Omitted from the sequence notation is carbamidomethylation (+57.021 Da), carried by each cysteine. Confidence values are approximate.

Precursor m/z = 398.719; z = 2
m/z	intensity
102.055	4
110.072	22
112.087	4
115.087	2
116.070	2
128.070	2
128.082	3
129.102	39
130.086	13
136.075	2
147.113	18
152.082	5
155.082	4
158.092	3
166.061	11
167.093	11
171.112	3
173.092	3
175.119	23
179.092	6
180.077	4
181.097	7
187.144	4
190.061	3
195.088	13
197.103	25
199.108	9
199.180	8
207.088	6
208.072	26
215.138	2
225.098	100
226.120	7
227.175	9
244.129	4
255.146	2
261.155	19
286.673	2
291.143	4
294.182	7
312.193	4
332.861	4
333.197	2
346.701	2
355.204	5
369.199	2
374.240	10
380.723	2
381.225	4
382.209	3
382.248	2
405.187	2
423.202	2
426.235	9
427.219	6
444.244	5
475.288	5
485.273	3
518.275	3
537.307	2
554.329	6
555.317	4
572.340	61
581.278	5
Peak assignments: 147.113 y_1, 261.155 y_2, 374.240 y_3, 475.288 y_4, 572.340 y_5, 286.673 y_5(2+), 355.204 y_6(2+), 225.098 b_2, 423.202 b_4, 129.102 y_1-H2O, 130.086 y_1-NH3, 244.129 y_2-NH3, 554.329 y_5-H2O, 555.317 y_5-NH3, 207.088 b_2-H2O, 405.187 b_4-H2O, 518.275 b_5-H2O, 197.103 a_2, 171.112 int. PT-CO, 181.097 int. PT-H2O, 199.108 int. PT, 426.235 int. PTIN, 110.072 Imm-H
Suggested sequence: SHPTINK
Posterior probability: 99%
Runners-up: -
Monoisotopic mass: 795.4239 Da
Backbone bonds with an ion: 6 of 6
Source protein: GST C-terminal domain-containing protein (AXG93_369s1470, A0A176VTV8)
Position in protein: 349-355
Taxon: Marchantia polymorpha
Residues whose order the peaks leave open: none
Probable co-eluting peptide: ITPDGHR, charge 2, m/z 398.21; its peaks: 175.119 y_1, 215.138 b_2, 312.193 b_3, 369.199 y_3, 427.219 b_4, 581.278 y_5

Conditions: Organism(s): Marchantia polymorpha. Digestion of the proteins employed trypsin. The mass spectrometer used was Q Exactive Plus, with HCD as the fragmentation method.